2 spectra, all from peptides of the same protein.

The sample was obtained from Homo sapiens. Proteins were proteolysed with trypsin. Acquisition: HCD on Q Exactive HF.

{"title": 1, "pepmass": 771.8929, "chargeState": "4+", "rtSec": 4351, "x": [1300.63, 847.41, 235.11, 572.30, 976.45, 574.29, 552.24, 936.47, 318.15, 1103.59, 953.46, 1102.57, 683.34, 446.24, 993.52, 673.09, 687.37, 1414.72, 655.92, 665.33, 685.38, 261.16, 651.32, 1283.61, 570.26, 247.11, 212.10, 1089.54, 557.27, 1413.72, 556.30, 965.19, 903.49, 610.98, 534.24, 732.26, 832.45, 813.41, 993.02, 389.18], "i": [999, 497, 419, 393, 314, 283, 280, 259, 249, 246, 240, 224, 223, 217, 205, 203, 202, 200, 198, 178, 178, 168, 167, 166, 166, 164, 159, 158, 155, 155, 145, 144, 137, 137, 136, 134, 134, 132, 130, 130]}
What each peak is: y2 +NK (261.16) | y4 +NA (446.24) | y5 +Q (574.29) | y6 +I (687.37) | y7 +C(+57.02) (847.41) | y8 +E (976.45) | y9 +L (1089.54) | y11 +PN (1300.63) | y12 +L (1413.72) | y16²⁺ (936.47) | y17²⁺ +L (993.02) | b2 +SF (235.11) | b5 +YTA (570.26) | b6 +I (683.34) | b9 +AQA (953.46) | b13 (1414.72) | y5-NH3 (557.27) | b5-H2O (552.24) | b6-H2O (665.33) | internal PN (212.10) | y17²⁺ iso1 (993.52)
First choice: SFYTAIAQAFLSNEKLPNLEC(+57.02)IQNANK (confidence 0.99)

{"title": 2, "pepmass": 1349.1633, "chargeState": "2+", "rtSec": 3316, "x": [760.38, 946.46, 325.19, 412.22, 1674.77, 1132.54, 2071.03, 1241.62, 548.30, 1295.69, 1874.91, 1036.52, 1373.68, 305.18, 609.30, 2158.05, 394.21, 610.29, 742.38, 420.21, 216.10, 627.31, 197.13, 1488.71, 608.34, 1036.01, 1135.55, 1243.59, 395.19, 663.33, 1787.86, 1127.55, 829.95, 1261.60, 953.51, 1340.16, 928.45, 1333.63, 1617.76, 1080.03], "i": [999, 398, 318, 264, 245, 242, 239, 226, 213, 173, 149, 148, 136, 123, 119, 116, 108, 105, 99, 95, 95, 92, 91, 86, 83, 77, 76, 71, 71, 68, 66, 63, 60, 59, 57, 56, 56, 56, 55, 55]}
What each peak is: y3 +GTK (305.18) | y4 +D (420.21) | y5 +K (548.30) | y6 +D (663.33) | y7 +P (760.38) | y8 +W (946.46) | y9 +W (1132.54) | y11 +LQ (1373.68) | y12 +D (1488.71) | y13 +E (1617.76) | y14 +G (1674.77) | y15 +L (1787.86) | y16 +S (1874.91) | y18 +PV (2071.03) | y18²⁺ (1036.01) | y19 +S (2158.05) | y22²⁺ +PVQ (1241.62) | b2 +NT (216.10) | b4 +PV (412.22) | b6 +QS (627.31) | y7-H2O (742.38) | y8-H2O (928.45) | y10-NH3 (1243.59) | b4-H2O (394.21) | b4-NH3 (395.19) | b6-H2O (609.30) | b6-NH3 (610.29) | prec-H2O²⁺ (1340.16) | internal PV (197.13) | internal PVQ (325.19) | internal PVQSPV (608.34) | y18²⁺ iso1 (1036.52)
First choice: NTPVQSPVSLGEDLQWWPDKDGTK (confidence 0.99)

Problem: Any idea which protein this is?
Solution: E3 ubiquitin-protein ligase UBR5 (UBR5, O95071).